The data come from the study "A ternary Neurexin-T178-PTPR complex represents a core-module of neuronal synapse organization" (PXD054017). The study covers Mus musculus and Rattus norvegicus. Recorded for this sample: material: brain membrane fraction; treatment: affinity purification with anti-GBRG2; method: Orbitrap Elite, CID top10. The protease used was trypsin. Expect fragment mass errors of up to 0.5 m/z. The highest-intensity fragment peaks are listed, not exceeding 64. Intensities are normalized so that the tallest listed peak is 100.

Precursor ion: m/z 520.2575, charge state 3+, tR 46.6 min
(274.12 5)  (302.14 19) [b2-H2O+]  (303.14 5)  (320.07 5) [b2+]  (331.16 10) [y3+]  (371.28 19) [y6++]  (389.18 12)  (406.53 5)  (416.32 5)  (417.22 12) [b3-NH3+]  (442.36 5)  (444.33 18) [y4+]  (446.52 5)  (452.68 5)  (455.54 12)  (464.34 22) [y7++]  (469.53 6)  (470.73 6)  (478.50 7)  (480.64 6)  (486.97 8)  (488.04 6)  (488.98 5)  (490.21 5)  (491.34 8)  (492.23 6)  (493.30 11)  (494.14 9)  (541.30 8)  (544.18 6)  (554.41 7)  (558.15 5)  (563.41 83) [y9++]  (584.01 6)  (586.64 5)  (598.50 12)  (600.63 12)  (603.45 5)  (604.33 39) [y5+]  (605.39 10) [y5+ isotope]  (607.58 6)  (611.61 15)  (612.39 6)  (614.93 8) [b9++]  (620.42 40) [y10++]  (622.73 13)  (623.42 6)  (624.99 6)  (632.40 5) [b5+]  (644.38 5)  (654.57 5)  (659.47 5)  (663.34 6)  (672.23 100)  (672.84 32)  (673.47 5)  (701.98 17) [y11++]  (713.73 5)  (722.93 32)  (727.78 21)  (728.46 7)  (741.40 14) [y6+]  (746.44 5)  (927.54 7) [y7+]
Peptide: (+27.99)-KYNPTWHC(+57.02)IVGR
Confidence: 85%
Could also be: none
Mods: formylation on the N-terminus and carbamidomethylation on C8
Molecular formula: C70H103N21O18S
Calculated mass: 1557.7511 Da
Intensity explained: 40%
Cleavages seen: 8 of 11
Observed mass: 1557.751 Da
Residues whose order the peaks leave open: P4-T5, V10-R12